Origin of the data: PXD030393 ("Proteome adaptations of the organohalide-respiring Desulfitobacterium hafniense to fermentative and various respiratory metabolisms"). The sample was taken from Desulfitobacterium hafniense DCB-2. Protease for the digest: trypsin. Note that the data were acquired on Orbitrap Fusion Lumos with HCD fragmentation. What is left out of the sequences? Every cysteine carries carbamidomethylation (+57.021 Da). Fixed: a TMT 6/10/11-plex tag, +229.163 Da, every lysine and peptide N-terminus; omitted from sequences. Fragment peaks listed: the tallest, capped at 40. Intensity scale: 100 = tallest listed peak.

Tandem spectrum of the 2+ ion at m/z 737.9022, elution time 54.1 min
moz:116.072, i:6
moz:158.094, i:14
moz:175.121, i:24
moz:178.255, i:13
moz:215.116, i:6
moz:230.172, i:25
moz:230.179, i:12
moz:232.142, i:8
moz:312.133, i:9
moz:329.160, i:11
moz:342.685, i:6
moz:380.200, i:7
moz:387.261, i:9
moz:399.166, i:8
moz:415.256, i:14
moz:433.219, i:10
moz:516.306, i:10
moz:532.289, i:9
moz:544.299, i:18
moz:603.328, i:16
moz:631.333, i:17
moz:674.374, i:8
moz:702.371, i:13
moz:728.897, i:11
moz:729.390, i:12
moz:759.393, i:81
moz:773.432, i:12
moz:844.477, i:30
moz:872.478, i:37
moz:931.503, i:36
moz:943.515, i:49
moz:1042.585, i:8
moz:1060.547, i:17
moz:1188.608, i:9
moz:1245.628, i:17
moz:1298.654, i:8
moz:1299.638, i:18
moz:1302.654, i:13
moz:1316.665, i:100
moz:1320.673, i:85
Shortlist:
* GQESAGIAVSNGR: confident
Error: +10.8 ppm
Explained intensity: 63%
Backbone bonds with an ion: 11 of 12
Organism: Desulfitobacterium hafniense
Measured neutral mass: 1473.790 Da
Peak annotations: 759.393: b6; 943.515: b8; 872.478: b7; 931.503: y10; 844.477: y9; 230.172: tag ion; 175.121: y1; 544.299: b3; 631.333: b4; 1060.547: y11; 603.328: y6; 415.256: b2; 158.094: y1-17; 702.371: b5; 773.432: y8; 729.390: prec-17^2+; 329.160: y3-17; 728.897: prec-18^2+; 433.219: y4; 516.306: a3; 387.261: a2; 532.289: y5; 1188.608: y12; 232.142: y2; 1042.585: b9; 674.374: a5; 215.116: y2-17